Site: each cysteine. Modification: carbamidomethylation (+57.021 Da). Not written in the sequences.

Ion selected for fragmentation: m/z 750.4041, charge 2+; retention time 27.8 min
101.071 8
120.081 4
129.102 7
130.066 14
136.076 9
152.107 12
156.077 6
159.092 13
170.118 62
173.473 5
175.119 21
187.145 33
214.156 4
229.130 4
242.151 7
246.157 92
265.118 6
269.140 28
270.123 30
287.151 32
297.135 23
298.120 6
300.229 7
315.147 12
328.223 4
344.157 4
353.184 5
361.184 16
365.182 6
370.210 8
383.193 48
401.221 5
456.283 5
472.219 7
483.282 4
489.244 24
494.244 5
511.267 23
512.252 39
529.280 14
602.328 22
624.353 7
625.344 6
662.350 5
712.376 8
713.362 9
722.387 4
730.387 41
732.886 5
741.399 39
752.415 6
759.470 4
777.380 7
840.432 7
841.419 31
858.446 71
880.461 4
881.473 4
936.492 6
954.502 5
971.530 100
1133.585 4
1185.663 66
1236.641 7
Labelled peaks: 175.119 (y1 +R); 246.157 (y2 +A); 361.184 (y3 +D); 489.244 (y4 +Q); 602.328 (y5 +I); 730.387 (y6 +Q); 858.446 (y7 +Q); 971.530 (y8 +L); 1185.663 (y9 +K(hib)); 315.147 (b2 +QW); 529.280 (b3 +K(hib)); 229.130 (y2-NH3); 344.157 (y3-NH3); 472.219 (y4-NH3); 712.376 (y6-H2O); 713.362 (y6-NH3); 840.432 (y7-H2O); 841.419 (y7-NH3); 954.502 (y8-NH3); 297.135 (b2-H2O); 298.120 (b2-NH3); 511.267 (b3-H2O); 512.252 (b3-NH3); 624.353 (b4-H2O); 752.415 (b5-H2O); 1236.641 (b9-H2O); 101.071 (a1); 287.151 (a2); 741.399 (prec-H2O++); 214.156 (int. LQ-CO); 242.151 (int. LQ); 300.229 (int. K(hib)L-CO); 328.223 (int. K(hib)L); 370.210 (int. LQQ); 401.221 (int. WK(hib)); 456.283 (int. K(hib)LQ); 159.092 (imm. W)
ID: QWK(hib)LQQIQDAR, 0.90
PTMs: hydroxyisobutyrylation on K3
Monoisotopic mass: 1498.7892 Da
Precursor mass error: +2.9 ppm
Explained intensity: 71%
Precursor neutral mass: 1498.794 Da
Order taken from the database: Q1-W2

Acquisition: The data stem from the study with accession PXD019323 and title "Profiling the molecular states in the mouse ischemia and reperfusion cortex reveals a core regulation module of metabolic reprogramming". Organism(s): Mus musculus. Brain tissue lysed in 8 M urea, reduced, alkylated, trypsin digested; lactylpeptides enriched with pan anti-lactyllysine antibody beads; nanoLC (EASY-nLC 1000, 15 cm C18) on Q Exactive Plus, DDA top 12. The protease here was trypsin. For these measurements the instrument was Q Exactive Plus and fragmentation was done by HCD.